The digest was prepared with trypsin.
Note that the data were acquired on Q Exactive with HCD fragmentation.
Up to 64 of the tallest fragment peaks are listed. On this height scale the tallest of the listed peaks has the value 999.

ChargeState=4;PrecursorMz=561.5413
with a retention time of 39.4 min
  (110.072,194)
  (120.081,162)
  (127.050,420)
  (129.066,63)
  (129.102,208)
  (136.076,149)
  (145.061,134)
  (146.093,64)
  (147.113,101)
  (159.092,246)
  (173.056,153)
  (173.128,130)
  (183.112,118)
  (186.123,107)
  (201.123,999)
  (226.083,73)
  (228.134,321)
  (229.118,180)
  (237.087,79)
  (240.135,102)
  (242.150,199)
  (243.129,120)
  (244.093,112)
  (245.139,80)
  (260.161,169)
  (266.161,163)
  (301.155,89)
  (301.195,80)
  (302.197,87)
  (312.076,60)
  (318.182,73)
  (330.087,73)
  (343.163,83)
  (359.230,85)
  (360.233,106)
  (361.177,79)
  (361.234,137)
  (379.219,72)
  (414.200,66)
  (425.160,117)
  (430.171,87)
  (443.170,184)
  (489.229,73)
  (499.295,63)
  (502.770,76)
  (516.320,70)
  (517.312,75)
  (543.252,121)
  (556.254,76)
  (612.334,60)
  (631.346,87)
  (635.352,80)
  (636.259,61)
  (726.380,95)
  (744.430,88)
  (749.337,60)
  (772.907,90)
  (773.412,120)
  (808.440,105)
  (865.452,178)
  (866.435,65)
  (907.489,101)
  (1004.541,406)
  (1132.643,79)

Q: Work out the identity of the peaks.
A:
147.113: y1
516.320: y4
631.346: y5
744.430: y6
907.489: y7
1004.541: y8
502.770: y8²⁺
1132.643: y9
635.352: y10²⁺
772.907: y12²⁺
808.440: y13²⁺
865.452: y14²⁺
173.056: b2
556.254: b10²⁺
129.102: y1-H2O
499.295: y4-NH3
145.061: a2
343.163: int DLN
414.200: int DLNA
110.072: imm. H
120.081: imm. F
136.076: imm. Y
773.412: y12²⁺ isotope

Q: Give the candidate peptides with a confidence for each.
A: GDIDLNAFQHKPYLDQQIK - 99%

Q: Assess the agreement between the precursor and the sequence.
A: That is an error of -1.0 ppm, since the calculated m/z is 561.5418.

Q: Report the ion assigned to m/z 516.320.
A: Ion: y4. m/z: 516.320. Corresponds to the last 4 residues (QQIK), charge 1+.